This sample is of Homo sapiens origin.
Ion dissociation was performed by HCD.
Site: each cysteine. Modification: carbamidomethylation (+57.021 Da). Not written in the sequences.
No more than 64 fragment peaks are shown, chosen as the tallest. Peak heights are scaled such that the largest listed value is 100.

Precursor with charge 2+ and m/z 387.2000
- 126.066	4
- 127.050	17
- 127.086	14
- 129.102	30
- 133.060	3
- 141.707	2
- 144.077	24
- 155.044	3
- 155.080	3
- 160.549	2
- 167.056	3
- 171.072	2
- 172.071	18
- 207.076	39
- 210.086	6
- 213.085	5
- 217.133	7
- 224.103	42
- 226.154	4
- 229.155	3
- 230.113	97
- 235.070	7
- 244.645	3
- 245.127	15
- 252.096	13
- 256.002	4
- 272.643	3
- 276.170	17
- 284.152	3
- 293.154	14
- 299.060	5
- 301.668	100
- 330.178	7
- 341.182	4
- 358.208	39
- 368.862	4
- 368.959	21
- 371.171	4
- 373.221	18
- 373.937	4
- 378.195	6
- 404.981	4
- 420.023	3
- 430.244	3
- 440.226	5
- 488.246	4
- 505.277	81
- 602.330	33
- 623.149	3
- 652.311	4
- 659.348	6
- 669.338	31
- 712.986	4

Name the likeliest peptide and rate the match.
1) NGPFKPN, 0.99

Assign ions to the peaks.
127.086 = int. GP-CO | 133.060 = y1 | 144.077 = a2 | 155.044 = b2-NH3 | 155.080 = int. GP | 172.071 = b2 | 213.085 = y2-NH3 | 217.133 = int. PF-CO | 226.154 = int. KP | 230.113 = y2 | 245.127 = int. PF | 252.096 = b3-NH3 | 272.643 = b5++ | 276.170 = int. FK | 293.154 = y5-NH3++ | 301.668 = y5++ | 330.178 = y6++ | 341.182 = y3-NH3 | 358.208 = y3 | 373.221 = int. PFK | 378.195 = precursor-H2O++ | 430.244 = int. GPFK | 488.246 = y4-NH3 | 505.277 = y4 | 602.330 = y5 | 659.348 = y6

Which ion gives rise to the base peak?
That peak, m/z 301.668, is y5++: the last 5 residues (PFKPN), charge 2+.

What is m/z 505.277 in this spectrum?
Ion y4 is the peak at m/z 505.277: the last 4 residues (FKPN), charge 1+.